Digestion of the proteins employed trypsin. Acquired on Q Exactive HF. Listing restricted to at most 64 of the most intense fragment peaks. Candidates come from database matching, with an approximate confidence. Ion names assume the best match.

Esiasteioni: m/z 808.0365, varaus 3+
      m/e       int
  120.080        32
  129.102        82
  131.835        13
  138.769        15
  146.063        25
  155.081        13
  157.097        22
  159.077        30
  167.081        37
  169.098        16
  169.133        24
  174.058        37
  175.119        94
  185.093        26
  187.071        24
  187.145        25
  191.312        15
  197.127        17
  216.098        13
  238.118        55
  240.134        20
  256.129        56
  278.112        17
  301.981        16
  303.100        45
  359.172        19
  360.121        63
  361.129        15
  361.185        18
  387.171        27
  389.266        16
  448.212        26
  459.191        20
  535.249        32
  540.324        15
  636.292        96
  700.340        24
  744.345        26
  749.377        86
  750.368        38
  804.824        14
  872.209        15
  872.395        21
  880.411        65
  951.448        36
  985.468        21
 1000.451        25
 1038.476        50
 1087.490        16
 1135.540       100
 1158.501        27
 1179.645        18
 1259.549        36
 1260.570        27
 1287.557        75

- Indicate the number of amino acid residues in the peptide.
  Peptide length = 22 residues.

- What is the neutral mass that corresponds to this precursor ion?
  A neutral mass of 2421.088 Da follows from (m/z − 1.00728) × 3.

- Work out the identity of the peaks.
  175.119: y1 +R
361.185: y3 +AD
448.212: y4 +S
535.249: y5 +S
636.292: y6 +T
749.377: y7 +I
880.411: y8 +M
951.448: y9 +A
1038.476: y10 +S
1135.540: y11 +P
174.058: b1 +(+42.01)-M
303.100: b2 +E
360.121: b3 +G
459.191: b4 +V
744.345: b6 +ER
872.395: b7 +Q
1000.451: b8 +Q
1087.490: b9 +S
1158.501: b10 +A
1287.557: b11 +E
216.098: y4-NH3^2
146.063: a1
129.102: int(GV-CO)
157.097: int(GV)
159.077: int(SA)
167.081: int(PS-H2O)
185.093: int(PS)
187.071: int(EG)
238.118: int(PSA-H2O)
256.129: int(PSA)
387.171: int(PSAM)

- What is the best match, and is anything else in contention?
  (+42.01)-MEGVERQQSAEPSAMITSSADR
Chance of being right: 0.99

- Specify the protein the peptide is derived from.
  Protein arginine N-methyltransferase 1 (ALT_8498, A0AAN4TEE1, Aspergillus lentulus), residues 1 to 22; it is shared, with other genes numbering 2.

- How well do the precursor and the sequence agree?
  Error in ppm: -1.0 (calculated m/z 808.0373).